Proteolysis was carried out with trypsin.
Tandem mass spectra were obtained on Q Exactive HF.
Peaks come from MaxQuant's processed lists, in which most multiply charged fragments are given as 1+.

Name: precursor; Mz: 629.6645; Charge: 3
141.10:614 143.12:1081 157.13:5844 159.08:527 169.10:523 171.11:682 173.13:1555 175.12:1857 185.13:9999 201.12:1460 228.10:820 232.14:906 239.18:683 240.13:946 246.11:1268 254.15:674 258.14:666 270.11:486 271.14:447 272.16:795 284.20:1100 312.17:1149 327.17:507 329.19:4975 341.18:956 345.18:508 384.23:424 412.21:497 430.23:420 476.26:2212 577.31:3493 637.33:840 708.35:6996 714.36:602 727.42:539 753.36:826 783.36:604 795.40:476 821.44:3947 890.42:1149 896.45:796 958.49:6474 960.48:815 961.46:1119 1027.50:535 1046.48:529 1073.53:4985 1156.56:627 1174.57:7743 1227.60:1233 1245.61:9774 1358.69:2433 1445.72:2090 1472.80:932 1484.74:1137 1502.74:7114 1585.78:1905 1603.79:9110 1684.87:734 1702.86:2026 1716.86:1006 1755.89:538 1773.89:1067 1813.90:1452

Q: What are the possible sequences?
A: IAVTGSIATDHLMTFPGR
Estimated confidence: firm, 99%
Runners-up: -

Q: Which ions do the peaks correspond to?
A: 143.12: int AV-CO | 157.13: a2+ | 159.08: int TG | 171.11: int AV | 173.13: int VT-CO | 175.12: y1+ | 185.13: b2+ | 201.12: int VT | 228.10: int TGS-H2O | 232.14: y2+ | 240.13: int VTG-H2O | 246.11: int TGS | 254.15: int AVT-H2O | 258.14: int VTG | 272.16: int AVT | 284.20: b3+ | 312.17: y3-NH3+ | 329.19: y3+ | 345.18: int VTGS | 476.26: y4+ | 577.31: y5+ | 708.35: y6+ | 714.36: y13-H2O++ | 821.44: y7+ | 958.49: y8+ | 1073.53: y9+ | 1156.56: y10-H2O+ | 1174.57: y10+ | 1227.60: y11-H2O+ | 1245.61: y11+ | 1358.69: y12+ | 1445.72: y13+ | 1484.74: y14-H2O+ | 1502.74: y14+ | 1585.78: y15-H2O+ | 1603.79: y15+ | 1702.86: y16+ | 1755.89: y17-H2O+ | 1773.89: y17+